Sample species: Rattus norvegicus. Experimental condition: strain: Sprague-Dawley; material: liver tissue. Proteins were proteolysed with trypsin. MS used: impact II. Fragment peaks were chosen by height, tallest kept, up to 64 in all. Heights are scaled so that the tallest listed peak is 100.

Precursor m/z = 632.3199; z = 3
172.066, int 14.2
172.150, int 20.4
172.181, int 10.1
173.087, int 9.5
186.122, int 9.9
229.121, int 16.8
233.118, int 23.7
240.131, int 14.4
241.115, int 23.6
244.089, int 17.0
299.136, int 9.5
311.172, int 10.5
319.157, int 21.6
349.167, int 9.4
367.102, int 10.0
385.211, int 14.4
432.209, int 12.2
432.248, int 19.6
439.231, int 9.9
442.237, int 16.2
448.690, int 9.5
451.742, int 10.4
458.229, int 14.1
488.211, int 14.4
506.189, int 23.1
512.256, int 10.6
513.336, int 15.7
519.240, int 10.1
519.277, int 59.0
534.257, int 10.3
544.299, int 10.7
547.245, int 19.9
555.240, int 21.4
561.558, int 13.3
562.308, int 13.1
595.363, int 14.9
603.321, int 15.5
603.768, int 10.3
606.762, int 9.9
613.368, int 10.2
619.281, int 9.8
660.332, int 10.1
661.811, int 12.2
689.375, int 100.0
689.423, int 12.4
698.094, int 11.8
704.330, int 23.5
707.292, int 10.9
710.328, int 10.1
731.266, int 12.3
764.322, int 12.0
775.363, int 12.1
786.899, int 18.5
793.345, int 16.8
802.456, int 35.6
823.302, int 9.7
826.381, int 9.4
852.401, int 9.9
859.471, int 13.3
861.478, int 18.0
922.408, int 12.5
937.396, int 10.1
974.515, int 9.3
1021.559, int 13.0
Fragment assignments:
319.157,y3 +DGK
432.248,y4 +L
519.277,y5 +S
689.375,y7 +GI
802.456,y8 +I
859.471,y9 +G
385.211,b4
442.237,b5 +G
704.330,b7 +FD
186.122,y2-H2O
Proposed peptide: VVADGFDFANGIGISLDGK - 99%
Formula: C85H131N21O28
Intensity explained: 31%
Backbone bonds with an ion: 9 of 18
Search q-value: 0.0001
Protein: Serum paraoxonase/arylesterase 1 (Pon1, P55159)
Taxon: Rattus norvegicus
Neutral mass: 1893.938 Da